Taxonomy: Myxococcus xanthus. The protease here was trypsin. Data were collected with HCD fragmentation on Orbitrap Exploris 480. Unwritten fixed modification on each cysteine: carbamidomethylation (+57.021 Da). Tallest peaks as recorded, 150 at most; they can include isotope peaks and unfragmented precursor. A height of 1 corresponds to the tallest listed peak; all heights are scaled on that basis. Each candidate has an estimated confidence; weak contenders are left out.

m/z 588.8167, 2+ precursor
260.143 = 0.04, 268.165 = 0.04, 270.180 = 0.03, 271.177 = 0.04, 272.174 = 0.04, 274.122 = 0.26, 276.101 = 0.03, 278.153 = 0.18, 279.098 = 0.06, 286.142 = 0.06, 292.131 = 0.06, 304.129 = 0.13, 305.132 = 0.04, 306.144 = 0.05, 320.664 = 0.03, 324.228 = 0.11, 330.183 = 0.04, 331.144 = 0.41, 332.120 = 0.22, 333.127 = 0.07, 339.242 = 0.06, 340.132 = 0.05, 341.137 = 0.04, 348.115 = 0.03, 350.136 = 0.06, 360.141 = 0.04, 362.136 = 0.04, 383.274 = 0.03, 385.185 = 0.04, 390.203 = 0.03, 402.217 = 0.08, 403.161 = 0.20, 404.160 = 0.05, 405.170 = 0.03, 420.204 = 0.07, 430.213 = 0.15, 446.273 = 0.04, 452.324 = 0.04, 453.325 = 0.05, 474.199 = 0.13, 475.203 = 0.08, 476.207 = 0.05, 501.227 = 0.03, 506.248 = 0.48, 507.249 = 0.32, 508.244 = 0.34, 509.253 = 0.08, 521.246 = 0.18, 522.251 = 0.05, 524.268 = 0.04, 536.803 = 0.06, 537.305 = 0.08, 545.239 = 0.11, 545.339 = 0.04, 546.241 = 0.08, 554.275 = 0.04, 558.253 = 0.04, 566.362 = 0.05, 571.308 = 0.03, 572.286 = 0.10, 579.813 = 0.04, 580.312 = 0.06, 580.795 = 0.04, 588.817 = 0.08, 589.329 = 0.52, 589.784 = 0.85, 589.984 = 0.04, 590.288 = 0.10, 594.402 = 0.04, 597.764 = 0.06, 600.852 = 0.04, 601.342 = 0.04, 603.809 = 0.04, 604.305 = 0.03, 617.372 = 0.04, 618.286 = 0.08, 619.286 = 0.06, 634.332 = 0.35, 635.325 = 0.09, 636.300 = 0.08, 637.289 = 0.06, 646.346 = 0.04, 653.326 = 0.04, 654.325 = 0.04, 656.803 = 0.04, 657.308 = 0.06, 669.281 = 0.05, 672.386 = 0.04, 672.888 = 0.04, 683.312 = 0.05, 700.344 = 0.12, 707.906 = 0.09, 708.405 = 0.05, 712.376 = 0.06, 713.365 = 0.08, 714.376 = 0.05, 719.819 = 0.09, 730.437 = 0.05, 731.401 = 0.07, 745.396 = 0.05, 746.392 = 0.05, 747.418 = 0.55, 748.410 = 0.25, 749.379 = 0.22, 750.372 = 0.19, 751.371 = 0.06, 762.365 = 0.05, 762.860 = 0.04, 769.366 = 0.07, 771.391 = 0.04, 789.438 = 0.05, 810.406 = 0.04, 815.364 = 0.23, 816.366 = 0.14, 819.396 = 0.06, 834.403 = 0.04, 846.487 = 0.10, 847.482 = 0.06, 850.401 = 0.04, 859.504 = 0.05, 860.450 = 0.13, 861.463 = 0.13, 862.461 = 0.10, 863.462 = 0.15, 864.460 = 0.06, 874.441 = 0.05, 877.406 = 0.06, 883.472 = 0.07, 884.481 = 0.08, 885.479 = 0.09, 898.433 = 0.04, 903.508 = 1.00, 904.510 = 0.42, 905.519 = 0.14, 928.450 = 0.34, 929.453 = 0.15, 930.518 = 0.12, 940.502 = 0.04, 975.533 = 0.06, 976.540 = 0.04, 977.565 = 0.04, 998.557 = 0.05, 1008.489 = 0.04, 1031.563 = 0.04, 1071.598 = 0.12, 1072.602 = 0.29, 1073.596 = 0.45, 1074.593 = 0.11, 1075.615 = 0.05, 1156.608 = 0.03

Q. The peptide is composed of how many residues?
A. Residues: 11.

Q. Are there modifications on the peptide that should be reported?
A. No reportable modification.

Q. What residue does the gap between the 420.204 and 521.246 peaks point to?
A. A difference of 101.042 is observed; it matches threonine (T), residue mass 101.048.

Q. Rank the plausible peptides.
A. CIGVILTGMGR
Est. probability: 0.99

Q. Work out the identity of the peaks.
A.
internal IGV: 270.180
b2: 274.122
b3: 331.144
a4: 402.217
y4: 420.204
b4: 430.213
y5: 521.246
y5+i: 522.251
p-H2O^2: 579.813
p^2: 588.817
y6: 634.332
y7: 747.418
y8: 846.487
y9: 903.508
y9+i: 904.510
y9+2i: 905.519
Likely co-fragmented peptide: EGYAAAKPIILEPMMK, charge 3, m/z 587.98; its peaks: y2 278.153, b3 350.136, y4 506.248, y7 861.463, y9 1071.598